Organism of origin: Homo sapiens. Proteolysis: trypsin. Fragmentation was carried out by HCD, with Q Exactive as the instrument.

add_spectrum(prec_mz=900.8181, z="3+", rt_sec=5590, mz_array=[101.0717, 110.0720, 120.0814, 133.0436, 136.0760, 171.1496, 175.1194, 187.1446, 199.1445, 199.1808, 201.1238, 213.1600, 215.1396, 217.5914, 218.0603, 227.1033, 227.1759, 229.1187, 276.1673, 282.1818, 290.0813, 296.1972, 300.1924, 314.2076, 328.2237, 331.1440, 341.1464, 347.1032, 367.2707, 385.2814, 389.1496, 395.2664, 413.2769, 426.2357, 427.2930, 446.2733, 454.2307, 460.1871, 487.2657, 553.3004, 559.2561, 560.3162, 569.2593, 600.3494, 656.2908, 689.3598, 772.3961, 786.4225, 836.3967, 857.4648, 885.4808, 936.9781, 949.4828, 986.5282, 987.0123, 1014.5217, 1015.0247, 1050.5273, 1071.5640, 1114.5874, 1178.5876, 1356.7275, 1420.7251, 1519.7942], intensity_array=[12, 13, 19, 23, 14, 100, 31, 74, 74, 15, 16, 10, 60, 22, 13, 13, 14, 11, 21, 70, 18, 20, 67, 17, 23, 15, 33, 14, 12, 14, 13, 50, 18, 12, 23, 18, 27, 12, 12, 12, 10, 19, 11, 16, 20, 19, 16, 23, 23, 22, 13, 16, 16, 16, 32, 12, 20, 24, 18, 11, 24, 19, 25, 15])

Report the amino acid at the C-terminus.
Arginine (R)

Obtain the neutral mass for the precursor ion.
2699.432 Da, found by subtracting 1.00728 from the m/z and multiplying the difference by 3.

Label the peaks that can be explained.
175.1194	y1+
276.1673	y2+
446.2733	y4+
560.3162	y5+
689.3598	y6+
836.3967	y7+
949.4828	y8+
1050.5273	y9+
1178.5876	y10+
1420.7251	y11+
1519.7942	y12+
987.0123	y16++
199.1445	b2+
300.1924	b3+
413.2769	b4+
772.3961	y7-CH4SO+
885.4808	y8-CH4SO+
986.5282	y9-CH4SO+
1114.5874	y10-CH4SO+
1356.7275	y11-CH4SO+
282.1818	b3-H2O+
395.2664	b4-H2O+
171.1496	a2+
385.2814	a4+
187.1446	int. TL-CO
199.1808	int. LL-CO
201.1238	int. VT
213.1600	int. IV
215.1396	int. TL
227.1033	int. PE
227.1759	int. LL
296.1972	int. VTL-H2O
314.2076	int. VTL
328.2237	int. TLL
341.1464	int. PEN
427.2930	int. VTLL
454.2307	int. PENI
553.3004	int. PENIV
101.0717	Q immonium

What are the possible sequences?
VVTLLSDPENIVK[GG]QTLM[Oxidation]ENGITR - 99%

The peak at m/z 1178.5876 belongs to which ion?
The signal at m/z 1178.5876 is annotated y10+: the last 10 residues (QTLMENGITR), charge 1+.

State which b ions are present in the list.
b2, b3 and b4.

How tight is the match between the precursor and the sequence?
The error is +6.0 ppm relative to the theoretical m/z of 900.8127.